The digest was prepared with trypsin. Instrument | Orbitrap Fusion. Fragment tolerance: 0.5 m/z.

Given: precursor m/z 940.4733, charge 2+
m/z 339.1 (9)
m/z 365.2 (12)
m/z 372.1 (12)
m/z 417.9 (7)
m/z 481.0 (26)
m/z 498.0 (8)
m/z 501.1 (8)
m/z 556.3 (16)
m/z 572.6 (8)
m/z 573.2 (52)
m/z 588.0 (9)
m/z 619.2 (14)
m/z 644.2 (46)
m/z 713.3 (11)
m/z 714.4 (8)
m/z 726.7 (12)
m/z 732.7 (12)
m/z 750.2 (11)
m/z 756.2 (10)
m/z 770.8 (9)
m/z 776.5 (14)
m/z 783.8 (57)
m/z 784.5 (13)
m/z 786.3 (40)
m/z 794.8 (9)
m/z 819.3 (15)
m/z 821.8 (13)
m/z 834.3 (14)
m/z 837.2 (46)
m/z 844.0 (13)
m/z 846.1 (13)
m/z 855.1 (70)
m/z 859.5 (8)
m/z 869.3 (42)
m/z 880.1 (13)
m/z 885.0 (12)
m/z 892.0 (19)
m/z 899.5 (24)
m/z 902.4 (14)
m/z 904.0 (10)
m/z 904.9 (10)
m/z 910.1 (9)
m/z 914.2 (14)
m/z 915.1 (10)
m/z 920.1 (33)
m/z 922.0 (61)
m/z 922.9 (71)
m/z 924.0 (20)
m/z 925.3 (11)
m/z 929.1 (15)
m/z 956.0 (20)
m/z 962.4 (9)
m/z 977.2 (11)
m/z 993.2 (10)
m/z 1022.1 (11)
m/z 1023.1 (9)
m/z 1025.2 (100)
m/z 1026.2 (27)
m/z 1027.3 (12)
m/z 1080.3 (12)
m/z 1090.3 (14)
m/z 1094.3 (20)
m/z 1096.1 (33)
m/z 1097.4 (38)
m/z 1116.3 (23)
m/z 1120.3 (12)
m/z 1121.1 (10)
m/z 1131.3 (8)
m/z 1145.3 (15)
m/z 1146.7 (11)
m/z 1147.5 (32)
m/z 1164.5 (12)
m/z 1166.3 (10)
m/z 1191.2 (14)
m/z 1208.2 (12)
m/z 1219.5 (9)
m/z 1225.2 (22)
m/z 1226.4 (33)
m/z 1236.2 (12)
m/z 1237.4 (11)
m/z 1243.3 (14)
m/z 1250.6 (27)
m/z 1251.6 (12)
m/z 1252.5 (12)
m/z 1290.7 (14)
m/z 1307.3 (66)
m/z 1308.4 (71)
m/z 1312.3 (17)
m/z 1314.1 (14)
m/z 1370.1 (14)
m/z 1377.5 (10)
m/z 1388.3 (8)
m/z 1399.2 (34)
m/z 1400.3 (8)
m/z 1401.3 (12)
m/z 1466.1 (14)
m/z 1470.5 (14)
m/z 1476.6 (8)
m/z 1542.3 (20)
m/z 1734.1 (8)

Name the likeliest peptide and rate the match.
AAPVAASSEAPAAAAAPAEEK
Estimated confidence: confident

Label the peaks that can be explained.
{"339.1": "b4", "481.0": "b6", "573.2": "y5", "644.2": "y6", "756.2": "a9", "786.3": "y8", "837.2": "b10-H2O", "855.1": "b10", "869.3": "y19^2+", "1025.2": "y11", "1026.2": "y11 iso1", "1094.3": "b13", "1096.1": "y12", "1225.2": "y13", "1236.2": "b15", "1307.3": "b16", "1312.3": "y14", "1399.2": "y15", "1400.3": "y15 iso1", "1470.5": "y16"}